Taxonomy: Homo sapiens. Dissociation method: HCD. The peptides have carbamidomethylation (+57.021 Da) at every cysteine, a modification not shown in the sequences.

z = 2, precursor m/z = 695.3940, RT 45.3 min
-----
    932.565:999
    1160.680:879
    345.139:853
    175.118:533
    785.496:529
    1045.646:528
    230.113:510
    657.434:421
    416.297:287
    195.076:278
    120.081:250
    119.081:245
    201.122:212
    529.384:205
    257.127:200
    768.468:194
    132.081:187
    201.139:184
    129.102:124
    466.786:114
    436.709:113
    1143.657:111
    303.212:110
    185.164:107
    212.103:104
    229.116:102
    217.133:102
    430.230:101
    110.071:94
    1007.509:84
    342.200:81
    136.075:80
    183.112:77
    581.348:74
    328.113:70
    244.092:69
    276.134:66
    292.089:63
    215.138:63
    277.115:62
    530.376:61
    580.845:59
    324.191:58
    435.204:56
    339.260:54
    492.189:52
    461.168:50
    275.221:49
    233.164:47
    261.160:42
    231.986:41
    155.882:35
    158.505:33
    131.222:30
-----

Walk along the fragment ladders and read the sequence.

The precursor sits at m/z 695.3940 with charge 2+, so the neutral mass is 1388.773 Da.

y ladder, starting at 19.018 for water plus a proton, read from the C-terminus:
y1 175.118: +156.100 = R
y2 303.212: +128.094 = K
y3 416.297: +113.085 = L/I
y4 529.384: +113.087 = L/I
y5 657.434: +128.050 = Q
y6 785.496: +128.062 = Q
y7 932.565: +147.069 = F
y8 1045.646: +113.081 = L/I
y9 1160.680: +115.034 = D
End of the y ladder to MH+: 229.10 = a gap that fits Q + T (order open)

Reading from the N-terminal end, the b series starts at a proton (1.007):
b2 230.113: +229.106 = a gap that fits Q + T (order open)
b3 345.139: +115.026 = D

From these steps alone: <229.106>DLFQQLLKR. Each L may be isoleucine.

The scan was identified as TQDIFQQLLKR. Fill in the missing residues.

TQ accounts for the 229.106 gap (calc. 229.106).
Total: 1388.778 Da calculated, 1388.773 Da from the precursor.

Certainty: 0.99
Fragment assignments: 175.118 (y1+) | 303.212 (y2+) | 416.297 (y3+) | 529.384 (y4+) | 657.434 (y5+) | 785.496 (y6+) | 932.565 (y7+) | 466.786 (y7++) | 1045.646 (y8+) | 1160.680 (y9+) | 580.845 (y9++) | 230.113 (b2+) | 345.139 (b3+) | 768.468 (y6-NH3+) | 1143.657 (y9-NH3+) | 212.103 (b2-H2O+) | 328.113 (b3-NH3+) | 201.122 (int DI-CO) | 229.116 (int DI) | 233.164 (int IF-CO) | 244.092 (int QD) | 261.160 (int IF) | 276.134 (int FQ) | 120.081 (F immonium) | 581.348 (y9++ M+1)